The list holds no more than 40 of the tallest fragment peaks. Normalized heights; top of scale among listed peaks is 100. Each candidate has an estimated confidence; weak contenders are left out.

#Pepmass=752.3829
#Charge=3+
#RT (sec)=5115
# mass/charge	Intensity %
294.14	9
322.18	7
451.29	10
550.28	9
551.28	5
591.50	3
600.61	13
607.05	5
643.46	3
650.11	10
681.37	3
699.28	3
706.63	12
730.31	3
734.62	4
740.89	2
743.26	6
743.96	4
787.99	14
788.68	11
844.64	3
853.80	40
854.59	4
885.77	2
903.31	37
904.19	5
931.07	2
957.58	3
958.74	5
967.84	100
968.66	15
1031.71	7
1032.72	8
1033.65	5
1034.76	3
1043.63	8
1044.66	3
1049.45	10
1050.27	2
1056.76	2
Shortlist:
#1 [Carbamidomethyl]-TYEVMYIVRPNIEEDAKK | 85%
Calculated monoisotopic mass: 2254.1304 Da; Cleavages seen: 9 of 17; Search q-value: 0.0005; Protein's organism: Staphylococcus aureus; Neutral mass: 2254.127 Da; Residues the ladder does not order: P10-K18
Peak assignments: 967.84 is y16 2+; 853.80 is y14 2+; 903.31 is y15 2+; 787.99 is y13 2+; 600.61 is y10 2+; 706.63 is y12 2+; 650.11 is y11 2+; 1049.45 is y17 2+; 451.29 is b3; 550.28 is b4; 294.14 is a2; 1043.63 is y9; 322.18 is b2; 607.05 is b9 2+; 957.58 is b7; 1044.66 is y9 M+1; 681.37 is b5; 1056.76 is b8

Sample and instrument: This sample is of Staphylococcus aureus subsp. aureus str. Newman origin. Conditions of this sample: strain: Newman; material: cells; medium: chemically defined medium without methionine; treatment: methionine addition after methionine deprivation; dose: 10 mM methionine; time: 60 min after methionine addition; method: Orbitrap Elite, label-free. Digestion enzyme: trypsin. The fragmentation method was CID. MS2 resolution: low (0.5 m/z tolerance).